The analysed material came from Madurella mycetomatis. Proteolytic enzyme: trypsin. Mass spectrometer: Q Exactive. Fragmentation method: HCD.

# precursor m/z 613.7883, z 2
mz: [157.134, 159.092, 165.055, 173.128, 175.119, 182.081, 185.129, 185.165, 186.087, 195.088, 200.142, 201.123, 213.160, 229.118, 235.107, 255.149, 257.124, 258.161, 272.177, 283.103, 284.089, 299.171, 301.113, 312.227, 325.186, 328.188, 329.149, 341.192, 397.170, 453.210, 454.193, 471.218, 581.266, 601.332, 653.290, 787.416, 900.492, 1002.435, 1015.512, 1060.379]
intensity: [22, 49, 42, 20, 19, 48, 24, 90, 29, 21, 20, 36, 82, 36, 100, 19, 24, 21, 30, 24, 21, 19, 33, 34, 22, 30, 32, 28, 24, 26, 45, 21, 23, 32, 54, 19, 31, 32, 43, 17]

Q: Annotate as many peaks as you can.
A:
y1: 182.081
y2: 329.149
b2: 186.087
b3: 301.113
b5: 471.218
b3-H2O: 283.103
b3-NH3: 284.089
b4-NH3: 397.170
b5-H2O: 453.210
b5-NH3: 454.193
b6-H2O: 581.266
b7-NH3: 653.290
internal GQA: 257.124
internal LGQ: 299.171

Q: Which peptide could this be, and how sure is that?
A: QGDLGQAIDFY [secure, 99%]

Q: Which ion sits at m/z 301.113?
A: The peak at m/z 301.113 is assigned to b3, which represents the first 3 residues (QGD), charge 1+.

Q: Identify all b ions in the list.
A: b2, b3 and b5.

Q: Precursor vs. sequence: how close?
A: We calculate m/z 613.7880, so the error is +0.4 ppm.